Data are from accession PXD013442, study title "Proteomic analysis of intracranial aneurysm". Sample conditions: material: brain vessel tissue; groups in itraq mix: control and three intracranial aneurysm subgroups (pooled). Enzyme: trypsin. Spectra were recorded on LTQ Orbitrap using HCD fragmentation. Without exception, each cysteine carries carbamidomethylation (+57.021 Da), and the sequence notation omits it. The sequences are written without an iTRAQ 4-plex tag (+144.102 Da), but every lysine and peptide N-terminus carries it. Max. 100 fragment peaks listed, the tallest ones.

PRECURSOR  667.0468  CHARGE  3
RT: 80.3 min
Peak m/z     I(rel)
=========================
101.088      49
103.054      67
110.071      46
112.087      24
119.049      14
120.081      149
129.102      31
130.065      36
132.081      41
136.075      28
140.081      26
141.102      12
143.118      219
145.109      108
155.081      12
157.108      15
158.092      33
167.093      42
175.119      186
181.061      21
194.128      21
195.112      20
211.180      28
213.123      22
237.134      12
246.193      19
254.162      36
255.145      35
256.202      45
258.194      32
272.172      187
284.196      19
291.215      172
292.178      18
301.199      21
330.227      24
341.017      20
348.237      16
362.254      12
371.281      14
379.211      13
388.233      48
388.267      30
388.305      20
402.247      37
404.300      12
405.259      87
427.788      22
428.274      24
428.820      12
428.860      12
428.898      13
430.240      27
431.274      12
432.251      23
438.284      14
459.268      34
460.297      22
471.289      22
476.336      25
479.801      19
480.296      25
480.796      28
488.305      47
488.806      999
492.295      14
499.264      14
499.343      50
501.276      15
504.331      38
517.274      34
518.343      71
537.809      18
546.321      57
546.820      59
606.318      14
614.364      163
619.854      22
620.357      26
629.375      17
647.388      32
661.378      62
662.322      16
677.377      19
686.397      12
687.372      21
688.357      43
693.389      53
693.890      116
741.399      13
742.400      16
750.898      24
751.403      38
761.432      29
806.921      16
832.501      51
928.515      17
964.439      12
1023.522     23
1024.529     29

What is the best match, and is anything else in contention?
LLQDFFN(deam)GKELNK - confident

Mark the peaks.
291.215 [y(1) +K] | 405.259 [y(2) +N] | 518.343 [y(3) +L] | 647.388 [y(4) +E] | 460.297 [y(5)^2 +K] | 488.806 [y(6)^2 +G] | 546.321 [y(7)^2 +N(deam)] | 619.854 [y(8)^2 +F] | 693.389 [y(9)^2 +F] | 750.898 [y(10)^2 +D] | 258.194 [b(1) +L] | 371.281 [b(2) +L] | 614.364 [b(4) +QD] | 761.432 [b(5) +F] | 1023.522 [b(7) +FN(deam)] | 741.399 [b(10)^2 +GKE] | 388.233 [y(2)-NH3] | 629.375 [y(4)-H2O] | 479.801 [y(6)-H2O^2] | 480.296 [y(6)-NH3^2] | 537.809 [y(7)-NH3^2] | 661.378 [precursor-NH3^3] | 330.227 [int(GK)] | 402.247 [int(KE)] | 459.268 [int(GKE)] | 120.081 [imm(F)] | 145.109 [cleaved tag] | 480.796 [y(6)-NH3^2 isotope] | 546.820 [y(7)^2 isotope] | 620.357 [y(8)^2 isotope] | 751.403 [y(10)^2 isotope]

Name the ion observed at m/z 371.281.
m/z: 371.281 | Ion: b(2) | Description: the first 2 residues (LL), charge 1+

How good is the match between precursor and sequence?
+1.7 ppm, based on a calculated m/z of 667.0457.